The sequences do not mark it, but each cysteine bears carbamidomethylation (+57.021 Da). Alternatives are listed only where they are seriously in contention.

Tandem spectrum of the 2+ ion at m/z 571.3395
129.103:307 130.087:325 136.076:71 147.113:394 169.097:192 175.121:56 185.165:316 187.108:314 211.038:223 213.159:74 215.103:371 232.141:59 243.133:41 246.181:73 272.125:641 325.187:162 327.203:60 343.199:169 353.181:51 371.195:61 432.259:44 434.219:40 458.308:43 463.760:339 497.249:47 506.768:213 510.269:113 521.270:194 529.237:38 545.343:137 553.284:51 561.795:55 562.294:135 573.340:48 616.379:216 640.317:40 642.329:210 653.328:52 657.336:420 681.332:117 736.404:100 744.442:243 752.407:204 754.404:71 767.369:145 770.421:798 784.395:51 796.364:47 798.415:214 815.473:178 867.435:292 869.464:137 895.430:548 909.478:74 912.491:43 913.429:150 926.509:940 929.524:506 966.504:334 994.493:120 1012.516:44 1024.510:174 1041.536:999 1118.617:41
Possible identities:
- VINAQALVTGR | good
Modified residues: none; Elemental formula: C49H88N16O15; Theoretical neutral mass: 1140.6615 Da; Mass error: +2.6 ppm; Intensity explained: 15%; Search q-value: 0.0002; Observed mass: 1140.664 Da
Matched peaks:
129.103 307 ?
130.087 325 ?
136.076 71 ?
147.113 394 ?
169.097 192 ?
175.121 56 y1
185.165 316 a2
187.108 314 ?
211.038 223 ?
213.159 74 b2
215.103 371 ?
232.141 59 y2
243.133 41 ?
246.181 73 ?
272.125 641 ?
325.187 162 ?
327.203 60 b3
343.199 169 ?
353.181 51 ?
371.195 61 ?
432.259 44 y4
434.219 40 ?
458.308 43 ?
463.760 339 ?
497.249 47 ?
506.768 213 ?
510.269 113 ?
521.270 194 ?
529.237 38 ?
545.343 137 y5
553.284 51 ?
561.795 55 ?
562.294 135 ?
573.340 48 ?
616.379 216 y6
640.317 40 ?
642.329 210 ?
653.328 52 ?
657.336 420 ?
681.332 117 ?
736.404 100 ?
744.442 243 y7
752.407 204 ?
754.404 71 ?
767.369 145 ?
770.421 798 ?
784.395 51 ?
796.364 47 ?
798.415 214 ?
815.473 178 y8
867.435 292 ?
869.464 137 ?
895.430 548 ?
909.478 74 ?
912.491 43 y9-17
913.429 150 ?
926.509 940 ?
929.524 506 y9
966.504 334 ?
994.493 120 ?
1012.516 44 ?
1024.510 174 ?
1041.536 999 ?
1118.617 41 ?

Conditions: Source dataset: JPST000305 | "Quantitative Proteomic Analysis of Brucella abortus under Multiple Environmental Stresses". Biological source: Brucella abortus. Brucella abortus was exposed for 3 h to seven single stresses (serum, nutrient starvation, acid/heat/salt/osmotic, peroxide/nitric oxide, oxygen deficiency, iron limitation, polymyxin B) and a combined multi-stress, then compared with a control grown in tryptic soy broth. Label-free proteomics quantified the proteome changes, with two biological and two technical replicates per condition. Recorded for this sample: strain: 104-M; material: cells. Cleaved with trypsin. The spectra were recorded on Q Exactive.